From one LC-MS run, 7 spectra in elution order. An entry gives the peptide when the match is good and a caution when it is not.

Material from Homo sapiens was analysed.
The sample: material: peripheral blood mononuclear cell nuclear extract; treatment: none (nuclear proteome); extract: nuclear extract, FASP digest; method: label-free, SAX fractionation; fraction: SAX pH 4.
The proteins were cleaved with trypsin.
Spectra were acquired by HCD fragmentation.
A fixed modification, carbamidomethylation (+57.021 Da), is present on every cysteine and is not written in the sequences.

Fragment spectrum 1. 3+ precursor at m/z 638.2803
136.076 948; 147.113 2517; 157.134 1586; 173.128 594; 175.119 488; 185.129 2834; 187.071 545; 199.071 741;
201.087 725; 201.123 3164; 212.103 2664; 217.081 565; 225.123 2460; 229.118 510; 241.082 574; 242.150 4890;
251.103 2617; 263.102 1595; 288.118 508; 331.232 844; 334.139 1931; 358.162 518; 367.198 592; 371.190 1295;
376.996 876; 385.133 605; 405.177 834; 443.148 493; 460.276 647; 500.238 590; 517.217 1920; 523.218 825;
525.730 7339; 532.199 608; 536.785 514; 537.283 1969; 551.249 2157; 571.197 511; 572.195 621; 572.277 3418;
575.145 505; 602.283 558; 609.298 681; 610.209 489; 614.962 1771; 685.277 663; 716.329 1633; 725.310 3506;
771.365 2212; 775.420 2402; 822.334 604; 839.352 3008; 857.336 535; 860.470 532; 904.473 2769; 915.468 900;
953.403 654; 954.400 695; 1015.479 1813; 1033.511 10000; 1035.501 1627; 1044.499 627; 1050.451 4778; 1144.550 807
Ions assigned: y1 at 147.113, y5 at 551.249, y7 at 725.310, y8 at 839.352, y9 at 953.403, y10 at 1050.451, y10++ at 525.730, b2 at 185.129, y8-NH3 at 822.334, y10-NH3++ at 517.217, b7-H2O at 716.329, a2 at 157.134, int AES at 288.118, int AFD at 334.139, int AFDA at 405.177, y9 M+1 at 954.400
Potential peptides:
1) IAFDAESEPNNSSGSMEK, 0.90
Modifications: none | Monoisotopic mass: 1911.8156 Da | Intensity explained: 35% | Protein: Engulfment and cell motility protein 1 (ELMO1, Q92556)

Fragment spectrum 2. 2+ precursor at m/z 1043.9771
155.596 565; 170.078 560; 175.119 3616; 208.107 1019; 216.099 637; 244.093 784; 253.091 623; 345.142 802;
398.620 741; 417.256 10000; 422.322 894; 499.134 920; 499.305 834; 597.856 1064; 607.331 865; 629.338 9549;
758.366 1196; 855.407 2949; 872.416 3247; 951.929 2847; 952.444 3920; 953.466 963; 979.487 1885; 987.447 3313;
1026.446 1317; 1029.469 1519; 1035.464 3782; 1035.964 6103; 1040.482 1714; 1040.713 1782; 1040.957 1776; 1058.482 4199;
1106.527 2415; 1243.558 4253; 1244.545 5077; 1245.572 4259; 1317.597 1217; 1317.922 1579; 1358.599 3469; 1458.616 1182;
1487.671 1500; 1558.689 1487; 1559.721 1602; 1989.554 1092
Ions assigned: y1 at 175.119, y3 at 417.256, y5 at 629.338, y6 at 758.366, y7 at 872.416, y8 at 987.447, y9 at 1058.482, y10 at 1244.545, y11 at 1358.599, y12 at 1487.671, y13 at 1558.689, y16++ at 951.929, b9 at 1029.469, b13 at 1458.616, y7-NH3 at 855.407, y9-H2O at 1040.482, parent-NH3++ at 1035.464, int TN at 216.099, int NE at 244.093, int TNE at 345.142, parent-NH3++ M+1 at 1035.964
Potential peptides:
1) ALTNEAENWADNEPN[Deamidated]NKR, 0.98
Modifications: deamidation on N15 | Monoisotopic mass: 2085.9352 Da | Intensity explained: 66% | Protein: P-selectin (SELP, P16109)

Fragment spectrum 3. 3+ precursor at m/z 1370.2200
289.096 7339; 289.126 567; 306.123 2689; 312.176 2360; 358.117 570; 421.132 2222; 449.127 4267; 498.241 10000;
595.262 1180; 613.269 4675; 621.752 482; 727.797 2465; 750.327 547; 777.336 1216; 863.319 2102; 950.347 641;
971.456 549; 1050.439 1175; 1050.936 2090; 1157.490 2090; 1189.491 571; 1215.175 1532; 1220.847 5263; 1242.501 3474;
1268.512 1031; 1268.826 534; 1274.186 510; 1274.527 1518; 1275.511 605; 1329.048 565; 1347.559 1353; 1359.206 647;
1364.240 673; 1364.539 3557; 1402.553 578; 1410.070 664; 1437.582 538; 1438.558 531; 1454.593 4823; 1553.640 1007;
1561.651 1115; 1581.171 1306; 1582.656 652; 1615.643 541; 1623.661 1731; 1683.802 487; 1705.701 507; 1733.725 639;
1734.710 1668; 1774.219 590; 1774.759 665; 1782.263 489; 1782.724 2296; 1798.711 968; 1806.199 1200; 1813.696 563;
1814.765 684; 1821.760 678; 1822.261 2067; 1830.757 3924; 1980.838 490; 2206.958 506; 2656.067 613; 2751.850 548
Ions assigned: y2 at 312.176, y4 at 498.241, y5 at 613.269, y6 at 750.327, y10 at 1242.501, y10++ at 621.752, y12 at 1454.593, y12++ at 727.797, y13 at 1553.640, y13++ at 777.336, y17++ at 1050.439, y19++ at 1157.490, y28++ at 1623.661, y30++ at 1733.725, y31++ at 1782.263, y32++ at 1830.757, y33+++ at 1274.186, b3 at 289.096, b4 at 449.127, b8 at 863.319, b9 at 950.347, b32++ at 1806.199, y5-H2O at 595.262, y12-NH3 at 1437.582, y32-H2O++ at 1821.760, y32-NH3++ at 1822.261, b14-NH3 at 1402.553, a4 at 421.132, parent-NH3+++ at 1364.539, y17++ M+1 at 1050.936, y33+++ M+1 at 1274.527
Potential peptides:
1) CGACPPGYSGNGIQCTDVDECKEVPDACFNHN[Deamidated]GEHR, 0.90
Modifications: deamidation on N32 | Monoisotopic mass: 4107.6299 Da | Intensity explained: 69% | Protein: Thrombospondin-1 (THBS1, P07996)

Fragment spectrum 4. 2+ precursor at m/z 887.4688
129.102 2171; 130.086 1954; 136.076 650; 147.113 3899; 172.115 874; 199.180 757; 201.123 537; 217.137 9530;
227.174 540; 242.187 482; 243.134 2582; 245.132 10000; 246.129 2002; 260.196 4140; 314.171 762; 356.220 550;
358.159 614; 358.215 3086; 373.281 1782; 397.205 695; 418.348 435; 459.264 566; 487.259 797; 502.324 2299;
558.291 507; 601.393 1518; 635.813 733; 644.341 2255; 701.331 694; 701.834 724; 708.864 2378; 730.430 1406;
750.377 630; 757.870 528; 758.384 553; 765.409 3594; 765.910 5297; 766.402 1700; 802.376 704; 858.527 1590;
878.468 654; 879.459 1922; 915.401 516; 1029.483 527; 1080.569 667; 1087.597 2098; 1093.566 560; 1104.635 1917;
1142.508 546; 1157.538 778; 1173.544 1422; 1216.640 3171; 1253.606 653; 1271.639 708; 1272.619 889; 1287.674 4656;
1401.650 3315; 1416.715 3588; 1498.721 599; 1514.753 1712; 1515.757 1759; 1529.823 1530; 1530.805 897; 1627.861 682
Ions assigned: y1 at 147.113, y2 at 260.196, y3 at 373.281, y4 at 502.324, y5 at 601.393, y6 at 730.430, y7 at 858.527, y9 at 1087.597, y10 at 1216.640, y11 at 1287.674, y11++ at 644.341, y12 at 1416.715, y12++ at 708.864, y13 at 1529.823, y13++ at 765.409, b2 at 245.132, b3 at 358.215, b4 at 487.259, b5 at 558.291, b10 at 1173.544, b11 at 1272.619, b12 at 1401.650, b12++ at 701.331, b13 at 1514.753, b13++ at 757.870, y1-H2O at 129.102, y1-NH3 at 130.086, y2-H2O at 242.187, a2 at 217.137, a4 at 459.264, parent-H2O++ at 878.468, int LL-CO at 199.180, int LL at 227.174, int LE at 243.134, int LEA at 314.171, int LLE at 356.220, int EVE at 358.159, b12++ M+1 at 701.834, y13++ M+1 at 765.910, b13 M+1 at 1515.757
Potential peptides:
1) MLLEAENDKEVEILK, 0.99
Modifications: none | Monoisotopic mass: 1772.9230 Da | Intensity explained: 82% | Protein: Protein furry homolog (FRY, Q5TBA9)

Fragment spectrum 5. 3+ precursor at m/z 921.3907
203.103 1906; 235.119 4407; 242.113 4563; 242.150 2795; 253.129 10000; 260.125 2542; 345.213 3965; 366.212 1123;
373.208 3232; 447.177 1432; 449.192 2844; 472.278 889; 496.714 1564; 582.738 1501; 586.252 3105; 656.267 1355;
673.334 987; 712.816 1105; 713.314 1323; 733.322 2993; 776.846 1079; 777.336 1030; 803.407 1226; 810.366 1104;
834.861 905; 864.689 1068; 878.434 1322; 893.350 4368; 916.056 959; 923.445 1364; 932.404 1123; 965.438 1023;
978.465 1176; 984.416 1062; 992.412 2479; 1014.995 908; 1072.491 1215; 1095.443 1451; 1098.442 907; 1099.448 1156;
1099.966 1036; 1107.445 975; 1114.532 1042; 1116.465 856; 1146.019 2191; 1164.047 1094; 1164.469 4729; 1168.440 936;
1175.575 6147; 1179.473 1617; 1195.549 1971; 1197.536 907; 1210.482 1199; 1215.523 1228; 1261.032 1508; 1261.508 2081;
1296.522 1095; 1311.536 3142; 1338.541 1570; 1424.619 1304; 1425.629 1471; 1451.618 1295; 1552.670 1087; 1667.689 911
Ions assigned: y3 at 449.192, y4 at 586.252, y5 at 733.322, y6 at 893.350, y6++ at 447.177, y7 at 992.412, y7++ at 496.714, y8 at 1107.445, y9 at 1164.469, y9++ at 582.738, y10 at 1311.536, y10++ at 656.267, y11 at 1424.619, y11++ at 712.816, y12 at 1552.670, y12++ at 776.846, y13 at 1667.689, y15++ at 984.416, y17++ at 1099.448, y18++ at 1179.473, y19++ at 1261.032, y20++ at 1296.522, y20+++ at 864.689, b3 at 242.150, b8 at 932.404, b9 at 1095.443, b10 at 1210.482, b11 at 1338.541, b12 at 1451.618, b7-H2O at 777.336, y11++ M+1 at 713.314, y11 M+1 at 1425.629
Potential peptides:
1) GLAYCETHYN[Deamidated]QLFGDVCFHCNR, 0.98
Modifications: deamidation on N10 | Monoisotopic mass: 2761.1472 Da | Intensity explained: 47% | Protein: LIM and senescent cell antigen-like-containing domain protein 1 (LIMS1, P48059)

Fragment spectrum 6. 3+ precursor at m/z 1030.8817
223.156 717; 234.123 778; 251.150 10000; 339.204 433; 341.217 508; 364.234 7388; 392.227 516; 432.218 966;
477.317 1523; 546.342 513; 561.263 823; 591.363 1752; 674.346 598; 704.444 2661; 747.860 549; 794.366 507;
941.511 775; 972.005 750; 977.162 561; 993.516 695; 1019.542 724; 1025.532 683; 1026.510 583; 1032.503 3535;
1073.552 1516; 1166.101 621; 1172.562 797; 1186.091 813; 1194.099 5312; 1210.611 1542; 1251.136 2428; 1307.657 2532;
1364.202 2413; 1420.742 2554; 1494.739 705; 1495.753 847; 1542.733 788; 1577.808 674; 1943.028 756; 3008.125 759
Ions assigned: y4 at 432.218, y5 at 561.263, y6 at 674.346, y10 at 1073.552, y11 at 1210.611, y13 at 1494.739, y17 at 1943.028, y17++ at 972.005, y22++ at 1194.099, y24++ at 1307.657, y25++ at 1364.202, y26++ at 1420.742, b2 at 251.150, b3 at 364.234, b4 at 477.317, b5 at 591.363, b6 at 704.444, a2 at 223.156, int LLN at 341.217, y13 M+1 at 1495.753
Potential peptides:
1) LHLLNIGGSQDIHVVHFHGQTLLENGNK, 0.90
Modifications: none | Monoisotopic mass: 3089.6159 Da | Intensity explained: 72% | Protein: Coagulation factor V (F5, P12259)

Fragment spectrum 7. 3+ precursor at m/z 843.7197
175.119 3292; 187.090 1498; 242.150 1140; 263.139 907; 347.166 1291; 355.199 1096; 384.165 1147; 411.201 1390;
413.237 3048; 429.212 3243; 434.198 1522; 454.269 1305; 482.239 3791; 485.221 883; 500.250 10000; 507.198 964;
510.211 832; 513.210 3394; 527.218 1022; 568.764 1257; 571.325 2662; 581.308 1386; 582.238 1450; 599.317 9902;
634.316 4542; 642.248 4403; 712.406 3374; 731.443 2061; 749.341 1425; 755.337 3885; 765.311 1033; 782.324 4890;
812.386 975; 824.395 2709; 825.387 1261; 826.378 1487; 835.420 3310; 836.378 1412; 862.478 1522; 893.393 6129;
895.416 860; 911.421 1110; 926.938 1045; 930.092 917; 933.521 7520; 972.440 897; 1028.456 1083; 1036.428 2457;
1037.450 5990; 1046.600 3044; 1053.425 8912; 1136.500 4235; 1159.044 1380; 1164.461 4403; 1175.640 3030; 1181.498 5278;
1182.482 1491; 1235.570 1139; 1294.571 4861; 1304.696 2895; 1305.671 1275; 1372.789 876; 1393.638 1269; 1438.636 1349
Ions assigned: y1 at 175.119, y3 at 347.166, y4 at 434.198, y6 at 634.316, y7 at 749.341, y8 at 836.378, y9 at 893.393, y10 at 1053.425, y10++ at 527.218, y11 at 1181.498, y12 at 1294.571, y13 at 1393.638, b4 at 507.198, b6 at 782.324, b9 at 1037.450, b10 at 1136.500, b11 at 1235.570, y11-NH3 at 1164.461, y11-H2O++ at 582.238, int PSAV at 355.199, int PSAVV at 454.269
Potential peptides:
1) VMEM[Oxidation]FQPSAVVLQCGSDSLSGDR, 0.55
2) VM[Oxidation]EMFQPSAVVLQCGSDSLSGDR, 0.45
Same sequence; the site is what is uncertain.
Protein: Histone deacetylase 1 (HDAC1, Q13547)